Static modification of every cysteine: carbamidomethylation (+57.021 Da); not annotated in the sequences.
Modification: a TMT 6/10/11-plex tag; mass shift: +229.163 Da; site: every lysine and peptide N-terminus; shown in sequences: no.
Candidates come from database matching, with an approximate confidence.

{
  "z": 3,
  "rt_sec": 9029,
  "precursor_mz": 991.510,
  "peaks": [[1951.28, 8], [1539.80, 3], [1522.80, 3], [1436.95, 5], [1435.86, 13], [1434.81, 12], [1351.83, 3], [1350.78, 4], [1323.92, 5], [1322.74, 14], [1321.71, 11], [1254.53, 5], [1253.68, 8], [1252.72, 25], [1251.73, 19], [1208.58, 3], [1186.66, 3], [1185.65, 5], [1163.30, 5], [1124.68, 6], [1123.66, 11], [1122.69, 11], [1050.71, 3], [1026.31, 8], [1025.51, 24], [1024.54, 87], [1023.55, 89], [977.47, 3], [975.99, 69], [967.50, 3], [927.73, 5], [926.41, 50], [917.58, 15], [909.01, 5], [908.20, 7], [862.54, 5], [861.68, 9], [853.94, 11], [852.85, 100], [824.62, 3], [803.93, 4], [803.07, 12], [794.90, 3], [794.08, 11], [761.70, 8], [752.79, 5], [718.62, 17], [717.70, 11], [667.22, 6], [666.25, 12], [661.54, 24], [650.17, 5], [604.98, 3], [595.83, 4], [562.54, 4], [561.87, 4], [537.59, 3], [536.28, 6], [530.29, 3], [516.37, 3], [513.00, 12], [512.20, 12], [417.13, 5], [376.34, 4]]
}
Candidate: YCLPN[Deamidated]GDTGIISTVEVPNYLCK (90%)
Elemental formula: C126[13C]8H212N28[15N]2O41S2
Calculated monoisotopic mass: 2971.5077 Da
Intensity explained: 55%
Protein match: Coatomer subunit alpha (CopA) (PAPYR_4014, A0ABQ8UL54)
Location: 578-599
Organism: Paratrimastix pyriformis
Measured neutral mass: 2971.508 Da
Matched peaks:
m/z 376.34: y1
m/z 512.20: y6 2+
m/z 536.28: y2
m/z 561.87: y7 2+
m/z 661.54: b10 2+
m/z 717.70: b11 2+ or y10-H2O 2+
m/z 761.70: b12 2+ or y11-NH3 2+
m/z 803.07: b13-H2O 2+
m/z 852.85: b14-H2O 2+
m/z 861.68: b14 2+
m/z 926.41: b15 2+ or y5
m/z 975.99: b16 2+
m/z 1023.55: y6
m/z 1050.71: b7
m/z 1122.69: y7
m/z 1208.58: b9
m/z 1251.73: y8
m/z 1321.71: b10
m/z 1350.78: y9
m/z 1351.83: y9 isotope
m/z 1434.81: b11
m/z 1435.86: b11 isotope

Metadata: Organism: Paratrimastix pyriformis. Conditions of this sample: material: cells; tmt channels: differential centrifugation subcellular fractions (LOPIT). Digestion protease: trypsin. Instrument: Orbitrap Fusion; fragmentation: CID. Expect fragment mass errors of up to 0.5 m/z.